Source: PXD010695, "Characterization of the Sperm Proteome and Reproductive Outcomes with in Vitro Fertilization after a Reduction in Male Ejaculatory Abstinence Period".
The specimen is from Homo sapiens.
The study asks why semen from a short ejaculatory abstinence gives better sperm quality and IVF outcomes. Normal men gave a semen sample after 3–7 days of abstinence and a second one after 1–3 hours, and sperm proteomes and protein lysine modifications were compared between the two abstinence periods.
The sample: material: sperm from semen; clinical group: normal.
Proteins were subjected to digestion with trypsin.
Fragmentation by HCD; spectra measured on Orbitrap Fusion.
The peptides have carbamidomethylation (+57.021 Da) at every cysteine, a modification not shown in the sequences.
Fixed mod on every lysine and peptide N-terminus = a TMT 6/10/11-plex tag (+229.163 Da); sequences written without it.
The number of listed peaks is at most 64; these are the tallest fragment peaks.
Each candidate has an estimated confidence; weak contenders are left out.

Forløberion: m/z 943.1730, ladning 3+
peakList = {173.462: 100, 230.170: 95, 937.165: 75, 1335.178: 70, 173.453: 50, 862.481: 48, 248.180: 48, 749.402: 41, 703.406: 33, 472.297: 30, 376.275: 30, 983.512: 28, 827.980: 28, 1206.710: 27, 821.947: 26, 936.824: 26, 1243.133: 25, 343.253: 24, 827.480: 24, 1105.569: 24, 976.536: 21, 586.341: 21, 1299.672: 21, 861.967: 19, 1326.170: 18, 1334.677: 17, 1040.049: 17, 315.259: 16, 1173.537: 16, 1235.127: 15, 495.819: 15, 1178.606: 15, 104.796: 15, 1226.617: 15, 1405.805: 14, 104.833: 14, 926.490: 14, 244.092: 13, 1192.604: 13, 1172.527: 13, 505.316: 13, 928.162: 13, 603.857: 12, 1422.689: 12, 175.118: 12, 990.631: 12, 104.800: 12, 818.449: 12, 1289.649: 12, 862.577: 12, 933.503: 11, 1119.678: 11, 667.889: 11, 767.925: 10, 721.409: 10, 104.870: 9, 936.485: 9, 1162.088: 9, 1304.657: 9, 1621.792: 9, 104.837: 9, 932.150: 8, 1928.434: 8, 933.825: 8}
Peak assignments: 230.17: tag ion, 937.17: precursor-18^3, 862.48: b5, 749.40: b4, 703.41: y8^2, 472.30: b2, 376.28: y1, 983.51: y13^2, 1206.71: y6, 1243.13: y17^2, 343.25: b1, 1105.57: b7, 976.54: b6, 586.34: b3, 861.97: y11^2, 1040.05: y14^2, 315.26: a1, 495.82: y4^2, 1178.61: y16^2, 1226.62: b17^2, 1405.81: y8, 926.49: y12^2, 244.09: EN internal, 1192.60: b8, 505.32: y2, 603.86: y6^2, 1422.69: b10, 990.63: y4, 818.45: y10^2, 862.58: y3, 1119.68: y5, 667.89: y7^2, 767.93: y9^2, 721.41: a4, 1162.09: b16^2, 1621.79: b12
Possible sequences:
1. IENYINESTEAQSEQKEK (confident)
Mods: only the fixed ones | Elemental formula: C113[13C]12H202N27[15N]3O43 | Precursor mass error: +4.1 ppm | Matched intensity: 56% | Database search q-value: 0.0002 | Order not fixed by the main ion series: none